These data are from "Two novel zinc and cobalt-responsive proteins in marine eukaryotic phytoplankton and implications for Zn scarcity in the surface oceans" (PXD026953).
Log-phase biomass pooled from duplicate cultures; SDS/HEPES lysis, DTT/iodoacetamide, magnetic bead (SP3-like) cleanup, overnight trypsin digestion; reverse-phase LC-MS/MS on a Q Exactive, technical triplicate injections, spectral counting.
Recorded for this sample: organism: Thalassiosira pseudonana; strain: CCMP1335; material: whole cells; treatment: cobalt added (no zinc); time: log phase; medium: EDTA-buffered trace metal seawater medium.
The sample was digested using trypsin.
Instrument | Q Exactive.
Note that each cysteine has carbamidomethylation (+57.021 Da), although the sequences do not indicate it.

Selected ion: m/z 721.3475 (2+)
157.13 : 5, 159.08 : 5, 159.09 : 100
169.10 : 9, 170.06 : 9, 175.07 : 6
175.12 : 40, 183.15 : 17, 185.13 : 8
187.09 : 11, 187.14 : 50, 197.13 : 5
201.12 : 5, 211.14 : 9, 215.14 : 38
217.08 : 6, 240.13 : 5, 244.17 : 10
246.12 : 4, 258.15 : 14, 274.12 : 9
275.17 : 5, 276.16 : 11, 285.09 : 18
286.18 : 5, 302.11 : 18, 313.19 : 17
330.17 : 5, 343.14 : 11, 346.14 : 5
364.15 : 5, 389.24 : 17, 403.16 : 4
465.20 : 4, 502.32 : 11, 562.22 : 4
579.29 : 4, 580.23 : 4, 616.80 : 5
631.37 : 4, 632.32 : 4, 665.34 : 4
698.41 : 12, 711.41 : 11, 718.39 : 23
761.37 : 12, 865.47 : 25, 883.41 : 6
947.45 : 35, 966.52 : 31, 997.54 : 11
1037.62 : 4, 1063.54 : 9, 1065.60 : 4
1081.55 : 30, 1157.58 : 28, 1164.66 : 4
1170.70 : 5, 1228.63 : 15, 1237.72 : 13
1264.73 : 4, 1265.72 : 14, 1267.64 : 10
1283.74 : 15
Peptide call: SSWDTFSEILEK - almost certain
PTMs: none
Calculated monoisotopic mass: 1440.6773 Da
Mass error: +2.2 ppm
Share of listed intensity explained: 37%
Cleavages seen: 9 of 11
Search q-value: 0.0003
Protein match: Aspartate aminotransferase (THAPSDRAFT_31394, B8BT02)
Order taken from the database: E11-K12
Peak assignments: 159.09 (imm. W), 175.07 (b2), 258.15 (y2-18), 276.16 (y2), 330.17 (int(SEI)), 343.14 (b3-18), 389.24 (y3), 403.16 (int(WDT)), 465.20 (int(TFSE)), 502.32 (y4), 631.37 (y5), 718.39 (y6), 865.47 (y7), 966.52 (y8), 1063.54 (y9-18), 1081.55 (y9), 1267.64 (y10)
Another precursor seems to contribute: TLAPIWEELDQK/2 at m/z 721.88, with 215.14 (b2), 275.17 (y2), 286.18 (b3), 632.32 (y5), 761.37 (y6), 947.45 (y7), 1157.58 (y9), 1228.63 (y10)